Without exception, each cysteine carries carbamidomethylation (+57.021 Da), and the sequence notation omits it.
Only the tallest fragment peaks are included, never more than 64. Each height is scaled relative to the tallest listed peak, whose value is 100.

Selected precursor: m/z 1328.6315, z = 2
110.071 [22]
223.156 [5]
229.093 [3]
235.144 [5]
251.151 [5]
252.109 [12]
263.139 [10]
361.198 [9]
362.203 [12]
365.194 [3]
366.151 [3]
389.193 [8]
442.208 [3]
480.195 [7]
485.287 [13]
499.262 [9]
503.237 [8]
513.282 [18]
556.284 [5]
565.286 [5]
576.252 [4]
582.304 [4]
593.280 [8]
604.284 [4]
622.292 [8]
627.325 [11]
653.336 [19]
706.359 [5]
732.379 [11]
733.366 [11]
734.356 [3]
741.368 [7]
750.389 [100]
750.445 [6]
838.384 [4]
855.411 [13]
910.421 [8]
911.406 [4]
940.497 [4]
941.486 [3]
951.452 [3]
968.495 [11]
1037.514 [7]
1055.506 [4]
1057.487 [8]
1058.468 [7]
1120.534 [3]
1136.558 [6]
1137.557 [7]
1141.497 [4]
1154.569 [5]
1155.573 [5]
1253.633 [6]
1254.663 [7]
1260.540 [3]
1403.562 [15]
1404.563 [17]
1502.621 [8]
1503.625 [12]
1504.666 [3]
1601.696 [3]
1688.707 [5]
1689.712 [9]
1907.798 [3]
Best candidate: VYLHNNNISVVGSSDFCPPGHNTK
Certainty: 0.99
Modifications: only the fixed ones; Calculated monoisotopic mass: 2655.2500 Da; Bonds covered: 13 of 23; Protein's organism: Homo sapiens
Fragment matches: [(110.071, "Imm-H"), (223.156, "internal LH-CO"), (229.093, "internal NN"), (235.144, "a_2"), (251.151, "internal LH"), (252.109, "internal HN"), (263.139, "b_2"), (362.203, "y_3"), (365.194, "internal LHN"), (366.151, "internal HNN"), (389.193, "internal PPGH"), (480.195, "internal HNNN"), (485.287, "a_4"), (499.262, "y_4"), (503.237, "internal PPGHN"), (513.282, "b_4"), (556.284, "y_5"), (604.284, "internal PPGHNT"), (627.325, "b_5"), (653.336, "y_6"), (732.379, "y_7-H2O"), (733.366, "y_7-NH3"), (741.368, "b_6"), (750.389, "y_7"), (838.384, "b_7-NH3"), (855.411, "b_7"), (910.421, "y_8"), (940.497, "a_8"), (968.495, "b_8"), (1037.514, "b_9-H2O"), (1057.487, "y_9")]

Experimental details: Origin (species): Homo sapiens. Sample details: clinical group: histologically normal; time: fetal; material: placenta; extract: basic reversed-phase peptide fractionation; method: basic reversed-phase fractionation, LTQ Orbitrap Elite; fraction: 16. Fragmentation: HCD.